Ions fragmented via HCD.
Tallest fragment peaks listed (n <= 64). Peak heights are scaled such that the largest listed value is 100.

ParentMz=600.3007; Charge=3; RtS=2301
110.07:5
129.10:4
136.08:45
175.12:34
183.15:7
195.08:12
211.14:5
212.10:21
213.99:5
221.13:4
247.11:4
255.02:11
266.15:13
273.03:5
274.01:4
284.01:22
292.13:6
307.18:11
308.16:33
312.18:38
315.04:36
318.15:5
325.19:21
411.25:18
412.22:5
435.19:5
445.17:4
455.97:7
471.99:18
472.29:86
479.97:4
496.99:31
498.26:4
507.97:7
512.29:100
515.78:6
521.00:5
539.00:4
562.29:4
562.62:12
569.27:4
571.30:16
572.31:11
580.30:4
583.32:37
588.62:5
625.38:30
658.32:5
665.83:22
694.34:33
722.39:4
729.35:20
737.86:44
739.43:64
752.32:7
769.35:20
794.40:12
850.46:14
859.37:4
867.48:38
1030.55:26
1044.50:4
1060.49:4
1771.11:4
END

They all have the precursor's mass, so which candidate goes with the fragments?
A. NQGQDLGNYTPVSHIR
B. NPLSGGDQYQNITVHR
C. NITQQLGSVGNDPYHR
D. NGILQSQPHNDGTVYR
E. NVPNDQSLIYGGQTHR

Select B (NPLSGGDQYQNITVHR).

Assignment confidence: 99%
Matched peaks:
175.12 → y1
312.18 → y2
411.25 → y3
512.29 → y4
625.38 → y5
739.43 → y6
867.48 → y7
1030.55 → y8
515.78 → y8^2
665.83 → y11^2
694.34 → y12^2
737.86 → y13^2
794.40 → y14^2
212.10 → b2
325.19 → b3
412.22 → b4
769.35 → b8
722.39 → y6-NH3
850.46 → y7-NH3
571.30 → y9-NH3^2
729.35 → y13-NH3^2
195.08 → b2-NH3
307.18 → b3-H2O
308.16 → b3-NH3
752.32 → b8-NH3
183.15 → int PL-CO
211.14 → int PL
292.13 → int QY
110.07 → imm H
136.08 → imm Y